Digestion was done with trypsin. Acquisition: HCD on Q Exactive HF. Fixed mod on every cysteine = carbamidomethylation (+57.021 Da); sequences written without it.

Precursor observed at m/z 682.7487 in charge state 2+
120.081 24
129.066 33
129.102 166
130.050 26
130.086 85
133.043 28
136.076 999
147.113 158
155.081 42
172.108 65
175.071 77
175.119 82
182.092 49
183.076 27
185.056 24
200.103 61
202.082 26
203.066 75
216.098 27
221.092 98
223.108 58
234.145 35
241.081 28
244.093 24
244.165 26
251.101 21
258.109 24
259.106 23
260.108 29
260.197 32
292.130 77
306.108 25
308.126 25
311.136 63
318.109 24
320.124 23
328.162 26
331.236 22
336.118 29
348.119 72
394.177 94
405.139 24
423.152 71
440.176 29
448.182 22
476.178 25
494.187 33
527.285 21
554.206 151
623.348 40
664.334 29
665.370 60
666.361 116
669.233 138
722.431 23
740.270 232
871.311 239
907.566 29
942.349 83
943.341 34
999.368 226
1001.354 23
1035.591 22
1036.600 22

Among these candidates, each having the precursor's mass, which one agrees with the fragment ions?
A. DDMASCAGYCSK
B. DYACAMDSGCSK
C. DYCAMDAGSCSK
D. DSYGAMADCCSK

Candidate D. Looking at matched b and y ions, we get 3 for A, 3 for B, 3 for C and 12 for D.

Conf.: 99%
Peak labels: 147.113 -> y1 +K; 234.145 -> y2 +S; 394.177 -> y3 +C; 554.206 -> y4 +C; 669.233 -> y5 +D; 740.270 -> y6 +A; 871.311 -> y7 +M; 942.349 -> y8 +A; 999.368 -> y9 +G; 203.066 -> b2 +DS; 423.152 -> b4 +YG; 494.187 -> b5 +A; 129.102 -> y1-18; 130.086 -> y1-17; 185.056 -> b2-18; 348.119 -> b3-18; 405.139 -> b4-18; 476.178 -> b5-18; 175.071 -> a2; 129.066 -> internal GA; 221.092 -> internal YG; 223.108 -> internal SY-28; 251.101 -> internal SY; 260.108 -> internal GAM; 292.130 -> internal YGA; 308.126 -> internal SYG; 318.109 -> internal MAD; 133.043 -> C(cam) immonium; 136.076 -> Y immonium